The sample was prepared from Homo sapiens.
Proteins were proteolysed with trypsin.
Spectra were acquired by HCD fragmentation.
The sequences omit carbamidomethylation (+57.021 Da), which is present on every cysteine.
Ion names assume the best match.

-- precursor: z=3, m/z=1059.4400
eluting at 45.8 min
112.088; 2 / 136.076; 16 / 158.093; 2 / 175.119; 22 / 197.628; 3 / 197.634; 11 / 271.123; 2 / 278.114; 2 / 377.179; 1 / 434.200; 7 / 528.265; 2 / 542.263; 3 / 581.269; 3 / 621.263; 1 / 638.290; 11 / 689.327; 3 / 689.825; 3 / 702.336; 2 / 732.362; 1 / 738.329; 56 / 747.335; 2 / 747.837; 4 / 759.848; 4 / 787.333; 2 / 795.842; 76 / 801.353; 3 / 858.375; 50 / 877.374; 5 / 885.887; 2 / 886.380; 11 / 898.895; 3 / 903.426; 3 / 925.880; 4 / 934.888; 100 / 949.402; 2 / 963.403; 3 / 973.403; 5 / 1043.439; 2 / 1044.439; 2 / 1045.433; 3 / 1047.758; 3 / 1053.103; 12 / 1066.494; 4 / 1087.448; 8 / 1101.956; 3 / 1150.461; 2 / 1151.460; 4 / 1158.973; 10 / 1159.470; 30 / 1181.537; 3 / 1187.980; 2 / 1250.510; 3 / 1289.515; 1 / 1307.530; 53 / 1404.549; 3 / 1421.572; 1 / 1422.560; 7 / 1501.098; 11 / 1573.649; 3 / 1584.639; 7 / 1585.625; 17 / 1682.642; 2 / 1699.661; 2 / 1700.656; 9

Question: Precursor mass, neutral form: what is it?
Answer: 3175.298 Da, which is the difference m/z − 1.00728 multiplied by 3.

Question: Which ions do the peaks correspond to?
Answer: 175.12 (y1 +R), 377.18 (y3 +SD), 434.20 (y4 +G), 581.27 (y5 +F), 638.29 (y6 +G), 801.35 (y7 +Y), 858.38 (y8 +G), 973.40 (y9 +D), 1087.45 (y10 +N), 1250.51 (y11 +Y), 1307.53 (y12 +G), 1421.57 (y13 +N), 1584.64 (y14 +Y), 1699.66 (y15 +D), 1045.43 (b19++), 158.09 (y1-NH3), 621.26 (y6-NH3), 1289.52 (y12-H2O), 1404.55 (y13-NH3), 1682.64 (y15-NH3), 1181.54 (b12-H2O), 1151.46 (b21-NH3++), 278.11 (int(YGG)), 112.09 (immonium R-NH3), 136.08 (immonium Y)

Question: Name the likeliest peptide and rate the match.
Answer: M(ox)RRGAYGGGYGGYDDYNGYNDGYGFGSDR, firm, 99%